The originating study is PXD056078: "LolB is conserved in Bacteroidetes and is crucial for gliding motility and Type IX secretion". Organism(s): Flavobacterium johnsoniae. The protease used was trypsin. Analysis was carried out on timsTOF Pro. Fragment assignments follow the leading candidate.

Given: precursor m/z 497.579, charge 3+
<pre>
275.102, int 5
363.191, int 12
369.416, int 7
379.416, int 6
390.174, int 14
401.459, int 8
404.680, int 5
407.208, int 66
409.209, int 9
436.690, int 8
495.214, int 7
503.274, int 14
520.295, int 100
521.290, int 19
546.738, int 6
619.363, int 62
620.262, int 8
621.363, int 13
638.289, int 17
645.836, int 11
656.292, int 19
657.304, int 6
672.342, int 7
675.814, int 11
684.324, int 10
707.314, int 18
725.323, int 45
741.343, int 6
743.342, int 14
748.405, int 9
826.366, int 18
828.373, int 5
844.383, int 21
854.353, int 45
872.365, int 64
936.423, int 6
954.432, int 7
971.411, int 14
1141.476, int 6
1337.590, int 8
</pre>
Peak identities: 390.174 y3-NH3, 407.208 y3, 409.209 y7-H2O++, 436.690 b8++, 503.274 y4-NH3, 520.295 y4, 619.363 y5, 638.289 b6-H2O, 645.836 y11++, 656.292 b6, 672.342 y12-H2O++, 725.323 b7-H2O, 743.342 b7, 748.405 y6, 844.383 a8, 854.353 b8-H2O, 872.365 b8, 954.432 b9-NH3
Suggested sequence: EARPSDSEVLTMR
Assignment confidence: 0.99
PTMs: none; Matched intensity: 72%; Cleavages seen: 6 of 12; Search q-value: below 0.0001; From protein: Polyribonucleotide nucleotidyltransferase (pnp, A5FJZ1); Order not fixed by the main ion series: E1-A2, R3-D6, T11-R13